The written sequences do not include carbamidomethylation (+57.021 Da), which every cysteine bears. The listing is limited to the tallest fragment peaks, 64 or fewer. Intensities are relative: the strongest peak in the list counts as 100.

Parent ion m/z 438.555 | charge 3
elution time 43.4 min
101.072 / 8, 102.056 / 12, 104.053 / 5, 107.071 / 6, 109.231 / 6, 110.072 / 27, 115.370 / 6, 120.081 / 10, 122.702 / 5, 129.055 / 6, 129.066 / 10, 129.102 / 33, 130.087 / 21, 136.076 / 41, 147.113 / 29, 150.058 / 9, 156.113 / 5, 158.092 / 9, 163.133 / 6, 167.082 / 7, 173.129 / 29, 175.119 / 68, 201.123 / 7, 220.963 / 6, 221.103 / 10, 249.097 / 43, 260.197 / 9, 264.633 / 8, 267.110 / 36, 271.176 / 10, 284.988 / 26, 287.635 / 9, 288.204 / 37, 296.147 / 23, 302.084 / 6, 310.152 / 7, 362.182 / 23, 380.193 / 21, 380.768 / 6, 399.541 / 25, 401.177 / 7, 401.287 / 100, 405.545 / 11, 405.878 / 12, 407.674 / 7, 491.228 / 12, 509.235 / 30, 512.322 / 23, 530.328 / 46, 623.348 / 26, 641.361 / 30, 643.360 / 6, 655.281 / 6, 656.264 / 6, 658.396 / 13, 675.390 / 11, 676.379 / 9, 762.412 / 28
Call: EHLEM[Oxidation]QELLR
Posterior probability: 99%
Competing matches: none close
Modified residues: oxidation on M5
Chemical formula: C55H92N16O19S
Monoisotopic mass: 1312.6445 Da
Share of listed intensity explained: 53%
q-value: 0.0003
Neutral mass: 1312.643 Da
Residues the ladder does not order: E1-H2
Ions assigned:
101.072 / 8 "imm(Q)", 102.056 / 12 "a_1", 104.053 / 5 "imm(M)", 107.071 / 6 "?", 109.231 / 6 "?", 110.072 / 27 "imm(H)", 115.370 / 6 "?", 120.081 / 10 "?", 122.702 / 5 "?", 129.055 / 6 "?", 129.066 / 10 "?", 129.102 / 33 "?", 130.087 / 21 "?", 136.076 / 41 "?", 147.113 / 29 "?", 150.058 / 9 "?", 156.113 / 5 "?", 158.092 / 9 "y_1-17", 163.133 / 6 "?", 167.082 / 7 "?", 173.129 / 29 "?", 175.119 / 68 "y_1", 201.123 / 7 "?", 220.963 / 6 "?", 221.103 / 10 "?", 249.097 / 43 "b_2-18", 260.197 / 9 "?", 264.633 / 8 "?", 267.110 / 36 "b_2", 271.176 / 10 "y_2-17", 284.988 / 26 "?", 287.635 / 9 "?", 288.204 / 37 "y_2", 296.147 / 23 "?", 302.084 / 6 "?", 310.152 / 7 "?", 362.182 / 23 "b_3-18", 380.193 / 21 "b_3", 380.768 / 6 "?", 399.541 / 25 "?", 401.177 / 7 "?", 401.287 / 100 "y_3", 405.545 / 11 "?", 405.878 / 12 "?", 407.674 / 7 "?", 491.228 / 12 "b_4-18", 509.235 / 30 "b_4", 512.322 / 23 "y_4-18", 530.328 / 46 "y_4", 623.348 / 26 "?", 641.361 / 30 "y_5-17", 643.360 / 6 "?", 655.281 / 6 "?", 656.264 / 6 "b_5", 658.396 / 13 "y_5", 675.390 / 11 "?", 676.379 / 9 "?", 762.412 / 28 "?"

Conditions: The sample: organism: Helicobacter pylori. Digest: trypsin.